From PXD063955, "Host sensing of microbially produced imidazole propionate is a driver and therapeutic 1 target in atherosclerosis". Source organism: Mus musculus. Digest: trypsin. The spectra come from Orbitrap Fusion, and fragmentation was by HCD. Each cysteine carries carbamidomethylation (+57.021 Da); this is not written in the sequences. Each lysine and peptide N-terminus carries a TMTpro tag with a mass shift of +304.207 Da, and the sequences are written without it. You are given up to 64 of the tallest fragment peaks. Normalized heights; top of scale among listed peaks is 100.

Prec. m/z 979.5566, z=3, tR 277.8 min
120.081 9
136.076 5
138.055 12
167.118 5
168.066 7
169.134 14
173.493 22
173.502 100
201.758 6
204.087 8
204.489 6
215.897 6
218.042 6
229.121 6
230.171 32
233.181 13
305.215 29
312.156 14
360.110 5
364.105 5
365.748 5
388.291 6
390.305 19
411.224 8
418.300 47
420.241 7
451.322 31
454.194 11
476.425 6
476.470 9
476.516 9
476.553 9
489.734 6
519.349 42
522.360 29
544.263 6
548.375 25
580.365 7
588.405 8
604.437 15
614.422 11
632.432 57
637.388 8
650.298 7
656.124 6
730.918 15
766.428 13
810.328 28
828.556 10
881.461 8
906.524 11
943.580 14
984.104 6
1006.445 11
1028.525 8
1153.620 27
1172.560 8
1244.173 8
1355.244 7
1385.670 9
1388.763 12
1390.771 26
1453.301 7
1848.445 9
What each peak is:
ion	m/z
y1	451.322
y2	522.360
y3	637.388
y4	766.428
y5	881.461
y6	1028.525
y7²⁺	730.918
b1	418.300
b2	519.349
b3	632.432
b5	828.556
b6	943.580
b3-H2O	614.422
a1	390.305
a3	604.437
internal PVD	312.156
F immonium	120.081
tag ion	305.215
Proposed peptides:
1) ITLPVDFVTADKFDEN(deam)AK, near certain
Precursor error: +3.9 ppm | Explained intensity: 40% | Backbone bonds with an ion: 12 of 17 | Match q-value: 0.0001 | Source protein: Phosphoglycerate kinase 1 (Pgk1, P09411) | Species: Mus musculus